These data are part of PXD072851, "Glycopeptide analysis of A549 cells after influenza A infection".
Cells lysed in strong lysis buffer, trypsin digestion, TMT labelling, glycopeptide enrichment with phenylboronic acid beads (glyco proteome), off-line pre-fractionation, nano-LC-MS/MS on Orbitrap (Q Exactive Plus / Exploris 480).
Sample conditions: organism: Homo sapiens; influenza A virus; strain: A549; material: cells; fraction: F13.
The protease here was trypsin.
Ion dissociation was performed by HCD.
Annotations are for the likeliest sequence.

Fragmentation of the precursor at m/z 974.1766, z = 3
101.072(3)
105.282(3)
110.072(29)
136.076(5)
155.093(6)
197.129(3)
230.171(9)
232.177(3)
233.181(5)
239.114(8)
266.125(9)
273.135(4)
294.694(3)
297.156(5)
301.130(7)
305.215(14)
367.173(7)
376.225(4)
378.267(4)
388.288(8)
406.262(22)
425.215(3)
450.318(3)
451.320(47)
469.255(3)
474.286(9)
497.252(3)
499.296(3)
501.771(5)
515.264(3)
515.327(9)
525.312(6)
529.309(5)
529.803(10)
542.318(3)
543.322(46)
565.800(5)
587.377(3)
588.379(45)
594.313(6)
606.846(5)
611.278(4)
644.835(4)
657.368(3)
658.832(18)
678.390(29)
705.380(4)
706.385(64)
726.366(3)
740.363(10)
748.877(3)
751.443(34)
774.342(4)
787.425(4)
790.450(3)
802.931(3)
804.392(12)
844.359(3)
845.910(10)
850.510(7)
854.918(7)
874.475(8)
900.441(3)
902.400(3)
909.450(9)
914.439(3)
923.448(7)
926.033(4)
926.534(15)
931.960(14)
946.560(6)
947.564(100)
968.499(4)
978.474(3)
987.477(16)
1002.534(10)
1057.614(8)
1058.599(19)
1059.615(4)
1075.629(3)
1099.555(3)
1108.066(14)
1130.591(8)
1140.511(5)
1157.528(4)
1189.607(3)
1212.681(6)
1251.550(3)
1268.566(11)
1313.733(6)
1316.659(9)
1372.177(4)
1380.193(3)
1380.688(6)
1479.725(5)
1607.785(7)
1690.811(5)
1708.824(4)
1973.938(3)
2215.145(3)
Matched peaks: {"451.320": "y1", "588.379": "y2", "294.694": "y2^2", "751.443": "y3", "376.225": "y3^2", "850.510": "y4", "947.564": "y5", "474.286": "y5^2", "1075.629": "y6", "1212.681": "y7", "606.846": "y7^2", "1313.733": "y8", "657.368": "y8^2", "802.931": "y10^2", "1108.066": "y16^2", "1189.607": "y17^2", "406.262": "b1", "543.322": "b2", "706.385": "b3", "874.475": "b5", "1002.534": "b6", "501.771": "b6^2", "1130.591": "b7", "565.800": "b7^2", "594.313": "b8^2", "1316.659": "b9", "658.832": "b9^2", "1479.725": "b10", "740.363": "b10^2", "1607.785": "b11", "804.392": "b11^2", "1708.824": "b12", "854.918": "b12^2", "923.448": "b13^2", "1973.938": "b14", "987.477": "b14^2", "1058.599": "y6-17", "529.803": "y6-17^2", "1099.555": "y16-17^2", "525.312": "b2-18", "1690.811": "b12-18", "845.910": "b12-18^2", "914.439": "b13-18^2", "978.474": "b14-18^2", "378.267": "a1", "515.327": "a2", "678.390": "a3", "968.499": "precursor-17^3", "197.129": "PV internal", "239.114": "TH internal", "266.125": "HQ internal", "273.135": "HY-28 internal", "297.156": "PAQ internal", "301.130": "HY internal", "367.173": "QTH internal", "425.215": "PAQQ internal", "497.252": "PVYH internal", "611.278": "PAQQGE internal", "101.072": "Imm-Q", "110.072": "Imm-H", "136.076": "Imm-Y", "305.215": "whole tag"}
Leading candidate: (tmtpro)-THYPAQQGEYQTHQPVYHK(tmtpro) - 99%
Mods: a TMTpro tag on the N-terminus and a TMTpro tag on K19 | Chemical formula: C120[13C]14H196N32[15N]4O37 | Error: +5.7 ppm | Explained intensity: 80% | Bond coverage: 17 of 18 | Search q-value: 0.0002 | From protein: BAG family molecular chaperone regulator 3 (BAG3, O95817) | Location: 231-249 | Order taken from the database: P4-A5